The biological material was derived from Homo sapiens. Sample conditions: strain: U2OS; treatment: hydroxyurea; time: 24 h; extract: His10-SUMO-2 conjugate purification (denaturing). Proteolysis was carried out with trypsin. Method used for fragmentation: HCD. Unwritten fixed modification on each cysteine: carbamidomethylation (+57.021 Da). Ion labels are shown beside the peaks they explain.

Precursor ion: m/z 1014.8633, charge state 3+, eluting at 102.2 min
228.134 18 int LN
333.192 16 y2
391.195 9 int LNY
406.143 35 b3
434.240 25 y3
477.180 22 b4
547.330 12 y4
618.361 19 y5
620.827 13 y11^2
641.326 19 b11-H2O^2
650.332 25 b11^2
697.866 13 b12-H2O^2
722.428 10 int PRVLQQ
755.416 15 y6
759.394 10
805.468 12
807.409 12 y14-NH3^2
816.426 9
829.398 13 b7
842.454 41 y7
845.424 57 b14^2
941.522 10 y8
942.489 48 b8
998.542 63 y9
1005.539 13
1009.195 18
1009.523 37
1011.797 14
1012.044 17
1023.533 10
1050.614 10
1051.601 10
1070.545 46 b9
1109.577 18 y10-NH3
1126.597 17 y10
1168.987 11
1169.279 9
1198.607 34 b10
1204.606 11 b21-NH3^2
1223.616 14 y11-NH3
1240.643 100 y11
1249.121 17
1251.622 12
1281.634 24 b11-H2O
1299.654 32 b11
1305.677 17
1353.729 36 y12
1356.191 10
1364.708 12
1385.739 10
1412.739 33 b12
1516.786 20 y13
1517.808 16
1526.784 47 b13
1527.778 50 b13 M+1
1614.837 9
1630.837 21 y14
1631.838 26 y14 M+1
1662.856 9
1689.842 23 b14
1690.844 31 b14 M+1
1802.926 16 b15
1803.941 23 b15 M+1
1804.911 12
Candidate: (pyro)-QYMAPRVLQQTLNYINQGVSHALTWK
Estimated confidence: very high, 99%
Lower-ranked matches: nothing close
Mods: cyclisation to pyroglutamate on the N-terminus | Monoisotopic mass: 3041.5545 Da | Matched intensity: 79% | Measured neutral mass: 3041.568 Da